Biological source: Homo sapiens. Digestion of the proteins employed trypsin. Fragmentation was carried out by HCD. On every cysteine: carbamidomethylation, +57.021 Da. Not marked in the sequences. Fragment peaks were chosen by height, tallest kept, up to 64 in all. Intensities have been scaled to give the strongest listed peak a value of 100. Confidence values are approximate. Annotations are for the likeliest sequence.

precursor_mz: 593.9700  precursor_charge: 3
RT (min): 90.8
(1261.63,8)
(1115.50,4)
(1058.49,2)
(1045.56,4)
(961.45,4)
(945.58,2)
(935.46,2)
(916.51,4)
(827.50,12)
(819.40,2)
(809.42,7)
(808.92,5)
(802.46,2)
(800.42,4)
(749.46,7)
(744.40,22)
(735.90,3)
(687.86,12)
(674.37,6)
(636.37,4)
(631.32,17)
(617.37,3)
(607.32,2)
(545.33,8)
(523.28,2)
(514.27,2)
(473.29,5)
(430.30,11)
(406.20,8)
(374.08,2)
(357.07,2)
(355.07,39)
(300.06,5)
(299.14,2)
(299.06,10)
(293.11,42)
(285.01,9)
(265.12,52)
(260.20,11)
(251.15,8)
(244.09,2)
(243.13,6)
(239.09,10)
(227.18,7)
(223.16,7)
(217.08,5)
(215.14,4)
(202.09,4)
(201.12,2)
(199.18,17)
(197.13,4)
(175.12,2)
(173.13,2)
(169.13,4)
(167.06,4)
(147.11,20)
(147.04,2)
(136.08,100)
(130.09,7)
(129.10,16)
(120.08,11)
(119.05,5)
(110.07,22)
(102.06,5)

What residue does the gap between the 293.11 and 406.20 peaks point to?
gap=113.09; residue=leucine or isoleucine (L/I); residue mass=113.08

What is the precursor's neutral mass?
With 1.00728 as the proton mass, (m/z − 1.00728) × 3 = 1778.888 Da.

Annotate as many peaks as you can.
y1 at 147.11 | y2 at 260.20 | y4 at 430.30 | y5 at 545.33 | y6 at 674.37 | y7 at 802.46 | y8 at 916.51 | y9 at 1045.56 | y9(2+) at 523.28 | y11 at 1261.63 | y11(2+) at 631.32 | y12(2+) at 687.86 | y13(2+) at 744.40 | y14(2+) at 808.92 | b2 at 293.11 | b3 at 406.20 | y1-H2O at 129.10 | y1-NH3 at 130.09 | y9-H2O(2+) at 514.27 | y14-NH3(2+) at 800.42 | a2 at 265.12 | internal-LS-CO at 173.13 | internal-LL-CO at 199.18 | internal-LS at 201.12 | internal-EL-CO at 215.14 | internal-SE at 217.08 | internal-LL at 227.18 | internal-EL at 243.13 | internal-EN at 244.09 | immonium E at 102.06 | immonium Y at 136.08 | y14(2+)+i at 809.42

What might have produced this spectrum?
YELLSEENKEN(deam)GIIK
Match probability: 99%
Other contenders: nothing close

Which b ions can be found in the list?
b2 and b3.